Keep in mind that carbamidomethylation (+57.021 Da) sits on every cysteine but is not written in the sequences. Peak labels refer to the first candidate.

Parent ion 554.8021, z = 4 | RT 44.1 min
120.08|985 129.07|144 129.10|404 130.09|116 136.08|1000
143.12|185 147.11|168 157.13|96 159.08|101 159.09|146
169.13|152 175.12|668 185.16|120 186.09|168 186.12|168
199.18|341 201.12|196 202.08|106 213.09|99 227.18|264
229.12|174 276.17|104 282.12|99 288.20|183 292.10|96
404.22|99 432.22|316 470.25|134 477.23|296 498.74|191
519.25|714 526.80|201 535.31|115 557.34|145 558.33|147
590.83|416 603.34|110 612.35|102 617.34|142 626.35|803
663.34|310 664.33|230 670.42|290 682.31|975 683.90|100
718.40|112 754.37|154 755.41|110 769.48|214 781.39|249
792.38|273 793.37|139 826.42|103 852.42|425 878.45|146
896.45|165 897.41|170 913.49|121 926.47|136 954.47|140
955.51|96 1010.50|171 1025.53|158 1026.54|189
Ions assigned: y1 175.12, y4 432.22, y5 519.25, y6 682.31, y7 781.39, y8 852.42, b2 227.18, b9^2 470.25, b10^2 526.80, b11^2 590.83, b12^2 626.35, b14^2 718.40, b3-H2O^2 169.13, b12-H2O^2 617.34, b19-NH3^2 955.51, a2 199.18, int SA 159.08, imm(Y) 136.08
Best match: IIKTAHSMGIQAIAVYSAADR (prob. 99%)
PTMs: none; Matched intensity: 46%; Backbone bonds with an ion: 11 of 20; Protein's organism: Legionella pneumophila; Precursor neutral mass: 2215.179 Da

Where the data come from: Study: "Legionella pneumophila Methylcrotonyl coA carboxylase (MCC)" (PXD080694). Species in the dataset: Legionella pneumophila subsp. pneumophila and Legionella pneumophila subsp. pneumophila str. Philadelphia 1. Endogenous methylcrotonyl-CoA carboxylase from Legionella pneumophila was purified by affinity chromatography and resolved by SDS-PAGE. Excised gel bands were analysed by mass spectrometry to confirm the protein components identified in the cryo-EM structure. Recorded for this sample: strain: Philadelphia 1 (ATCC 33152); extract: StrepXT affinity purification, SDS-PAGE gel band. The peptides result from digestion with trypsin. These spectra were measured on Orbitrap Exploris 240.